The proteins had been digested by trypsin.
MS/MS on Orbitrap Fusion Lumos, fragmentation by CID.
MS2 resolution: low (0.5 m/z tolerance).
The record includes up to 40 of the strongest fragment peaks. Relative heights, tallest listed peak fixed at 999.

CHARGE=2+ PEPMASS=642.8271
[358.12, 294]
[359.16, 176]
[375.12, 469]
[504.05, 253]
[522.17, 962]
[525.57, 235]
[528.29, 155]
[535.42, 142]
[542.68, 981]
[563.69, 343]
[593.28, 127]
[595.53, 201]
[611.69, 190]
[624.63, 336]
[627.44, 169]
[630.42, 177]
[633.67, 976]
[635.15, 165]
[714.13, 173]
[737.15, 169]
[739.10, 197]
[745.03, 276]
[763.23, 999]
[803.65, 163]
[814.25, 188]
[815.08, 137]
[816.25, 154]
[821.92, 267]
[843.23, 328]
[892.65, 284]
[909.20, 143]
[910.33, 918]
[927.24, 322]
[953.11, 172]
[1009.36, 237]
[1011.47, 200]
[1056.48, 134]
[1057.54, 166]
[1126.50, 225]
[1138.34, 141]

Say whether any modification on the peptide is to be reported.
None to report.

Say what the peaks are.
375.12 → y_3
522.17 → y_4
635.15 → y_5
1011.47 → y_8
1126.50 → y_9
563.69 → y_9++
1009.36 → b_9
1138.34 → b_10
358.12 → y_3-NH3
763.23 → b_7 or y_6
910.33 → y_7 or b_8
633.67 → p-H2O++

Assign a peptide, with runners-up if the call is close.
GTDTFQIFVEK, probability 99%